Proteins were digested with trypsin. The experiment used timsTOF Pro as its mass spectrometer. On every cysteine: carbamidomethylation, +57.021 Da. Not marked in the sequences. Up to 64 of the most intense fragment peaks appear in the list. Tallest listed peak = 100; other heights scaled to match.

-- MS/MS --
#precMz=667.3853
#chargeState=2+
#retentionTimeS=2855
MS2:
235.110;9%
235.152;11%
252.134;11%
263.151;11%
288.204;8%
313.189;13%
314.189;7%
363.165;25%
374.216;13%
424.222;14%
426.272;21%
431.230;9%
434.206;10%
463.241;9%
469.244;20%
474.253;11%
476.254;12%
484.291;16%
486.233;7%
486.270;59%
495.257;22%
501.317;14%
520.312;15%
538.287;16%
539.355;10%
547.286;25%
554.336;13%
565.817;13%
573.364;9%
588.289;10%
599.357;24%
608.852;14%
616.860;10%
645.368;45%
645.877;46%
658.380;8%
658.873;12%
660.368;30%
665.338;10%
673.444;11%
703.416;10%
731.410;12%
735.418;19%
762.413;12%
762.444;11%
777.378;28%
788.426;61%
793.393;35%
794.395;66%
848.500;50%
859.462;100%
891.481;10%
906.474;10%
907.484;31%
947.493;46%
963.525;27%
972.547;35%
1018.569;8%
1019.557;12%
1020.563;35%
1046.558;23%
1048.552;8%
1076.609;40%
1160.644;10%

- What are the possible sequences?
  * TRLDLYANVIR	secure

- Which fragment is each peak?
  y2 = 288.20, b4-NH3 = 469.24, b8^2+ = 474.25, y4-NH3 = 484.29, b4 = 486.27, y4 = 501.32, b5 = 599.36, y10^2+ = 616.86, precursor-H2O^2+ = 658.38, precursor-NH3^2+ = 658.87, y6 = 735.42, b6 = 762.41, y7 = 848.50, b8 = 947.49, y8 = 963.53, a9 = 1018.57, b9 = 1046.56, y9 = 1076.61

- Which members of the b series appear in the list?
  b4, b5, b6, b8 and b9.

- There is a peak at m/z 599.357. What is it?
  The ion b5 gives the peak at m/z 599.357; it corresponds to the first 5 residues (TRLDL), charge 1+.

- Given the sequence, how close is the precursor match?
  m/z (calc) = 667.3830; error = +3.5 ppm.